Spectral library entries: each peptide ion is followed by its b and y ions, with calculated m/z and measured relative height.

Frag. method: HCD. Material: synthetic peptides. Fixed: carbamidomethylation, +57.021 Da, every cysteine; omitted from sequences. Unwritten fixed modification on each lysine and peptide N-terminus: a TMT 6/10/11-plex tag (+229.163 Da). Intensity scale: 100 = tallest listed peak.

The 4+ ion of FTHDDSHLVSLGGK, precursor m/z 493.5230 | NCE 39
[188.64,3%] (y1^2)
[217.15,5%] (y2^2)
[308.18,4%] (b3^2)
[357.17,6%] (b7^3)
[365.69,7%] (b4^2)
[376.28,23%] (y1)
[377.24,5%] (b1)
[394.86,5%] (b8^3)
[423.20,17%] (b5^2)
[433.30,22%] (y2)
[456.90,2%] (b10^3)
[466.72,17%] (b6^2)
[478.29,9%] (b2)
[490.32,100%] (y3)
[535.25,48%] (b7^2)
[591.79,12%] (b8^2)
[603.40,14%] (y4)
[615.35,3%] (b3)
[690.43,29%] (y5)
[730.37,8%] (b4)
[789.50,2%] (y6)
[845.40,23%] (b5)
[932.43,25%] (b6)
[1069.49,2%] (b7)

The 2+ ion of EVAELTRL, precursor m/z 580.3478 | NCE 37
[132.10,2%] (y1)
[288.20,4%] (y2)
[359.21,27%] (b1)
[389.25,11%] (y3)
[458.28,19%] (b2)
[502.33,19%] (y4)
[514.80,24%] (b7^2)
[529.32,29%] (b3)
[631.38,7%] (y5)
[658.36,100%] (b4)
[702.41,14%] (y6)
[771.45,47%] (b5)
[801.48,32%] (y7)
[872.49,18%] (b6)

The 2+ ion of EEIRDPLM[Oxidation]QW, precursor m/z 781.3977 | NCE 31
[205.10,7%] (y1)
[333.16,13%] (y2)
[359.21,21%] (b1)
[436.74,40%] (b5^2)
[480.19,10%] (y3)
[488.26,42%] (b2)
[541.81,20%] (b7^2)
[601.34,14%] (b3)
[615.32,23%] (b8^2)
[679.35,33%] (b9^2)
[690.33,28%] (y5)
[757.44,11%] (b4)
[872.47,100%] (b5)
[1074.54,11%] (y8)
[1082.60,17%] (b7)
[1203.58,6%] (y9)
[1229.64,6%] (b8)